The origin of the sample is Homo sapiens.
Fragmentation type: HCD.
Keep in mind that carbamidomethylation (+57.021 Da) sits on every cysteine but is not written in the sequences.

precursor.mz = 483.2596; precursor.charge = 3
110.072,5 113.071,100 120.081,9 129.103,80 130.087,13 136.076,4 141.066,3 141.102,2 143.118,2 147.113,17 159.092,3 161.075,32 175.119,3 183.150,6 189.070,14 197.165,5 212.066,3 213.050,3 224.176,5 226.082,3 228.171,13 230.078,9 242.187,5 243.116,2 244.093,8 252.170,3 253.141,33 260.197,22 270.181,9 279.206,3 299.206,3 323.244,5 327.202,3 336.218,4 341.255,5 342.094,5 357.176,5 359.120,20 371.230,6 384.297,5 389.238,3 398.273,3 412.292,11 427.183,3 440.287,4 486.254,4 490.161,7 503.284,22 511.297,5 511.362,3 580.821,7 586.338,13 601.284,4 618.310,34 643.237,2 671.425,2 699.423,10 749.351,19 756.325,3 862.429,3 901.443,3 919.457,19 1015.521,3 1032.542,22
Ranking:
- MRKLGLMDNEIK	very likely, 90%
Chemical formula: C61H110N18O18S2 | Monoisotopic mass: 1446.7687 Da | Precursor mass error: -8.1 ppm | Organism: Homo sapiens | Precursor neutral mass: 1446.757 Da
Interpreted peaks: 129.103 is y1-H2O, 130.087 is y1-NH3, 147.113 is y1, 242.187 is y2-H2O, 260.197 is y2, 299.206 is internal KLG, 357.176 is internal NEI, 359.120 is internal DNE, 371.230 is y3-H2O, 389.238 is y3, 412.292 is internal KLGL, 486.254 is y4-NH3, 490.161 is internal MDNE, 503.284 is y4, 580.821 is y10²⁺, 601.284 is y5-NH3, 618.310 is y5, 749.351 is y6, 862.429 is y7, 901.443 is y8-H2O, 919.457 is y8, 1015.521 is y9-NH3, 1032.542 is y9